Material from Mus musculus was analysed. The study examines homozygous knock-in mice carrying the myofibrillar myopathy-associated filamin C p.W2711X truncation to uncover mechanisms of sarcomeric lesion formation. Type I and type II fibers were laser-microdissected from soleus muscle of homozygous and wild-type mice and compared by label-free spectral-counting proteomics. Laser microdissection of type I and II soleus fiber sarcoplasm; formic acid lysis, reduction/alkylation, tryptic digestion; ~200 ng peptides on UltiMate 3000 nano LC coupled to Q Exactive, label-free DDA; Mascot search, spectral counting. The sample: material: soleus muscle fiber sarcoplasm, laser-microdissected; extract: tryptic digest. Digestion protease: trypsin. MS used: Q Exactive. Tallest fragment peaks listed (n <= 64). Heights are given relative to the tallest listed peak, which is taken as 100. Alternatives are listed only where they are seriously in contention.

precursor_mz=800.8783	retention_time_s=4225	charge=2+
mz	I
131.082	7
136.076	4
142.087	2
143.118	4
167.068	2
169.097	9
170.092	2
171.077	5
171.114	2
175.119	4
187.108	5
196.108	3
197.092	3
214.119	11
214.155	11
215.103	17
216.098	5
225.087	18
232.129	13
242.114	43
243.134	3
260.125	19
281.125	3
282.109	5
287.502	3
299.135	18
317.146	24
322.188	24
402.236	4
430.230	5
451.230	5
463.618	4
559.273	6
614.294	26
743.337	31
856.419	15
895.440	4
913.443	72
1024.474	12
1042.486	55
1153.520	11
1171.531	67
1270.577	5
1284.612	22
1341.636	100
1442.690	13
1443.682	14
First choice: [Carbamidomethyl]-TTGLEEGIEYEFR
Assignment confidence: fairly high
Next best: n/a
Modified residues: carbamidomethylation on the N-terminus | Formula: C70H105N17O26 | Calculated mass: 1599.7417 Da | Error: +0.2 ppm | Bonds covered: 12 of 12 | From protein: Titin (Ttn, A2ASS6) | Organism: Mus musculus
Interpreted peaks:
- 131.082: a1
- 136.076: imm. Y
- 143.118: int GL-CO
- 171.114: int GL
- 175.119: y1
- 232.129: a2
- 242.114: b2-H2O
- 243.134: int LE
- 260.125: b2
- 299.135: b3-H2O
- 317.146: b3
- 322.188: y2
- 402.236: a4
- 430.230: b4
- 451.230: y3
- 559.273: b5
- 614.294: y4
- 743.337: y5
- 856.419: y6
- 895.440: y7-H2O
- 913.443: y7
- 1024.474: y8-H2O
- 1042.486: y8
- 1153.520: y9-H2O
- 1171.531: y9
- 1284.612: y10
- 1341.636: y11
- 1442.690: y12
- 1443.682: y12+i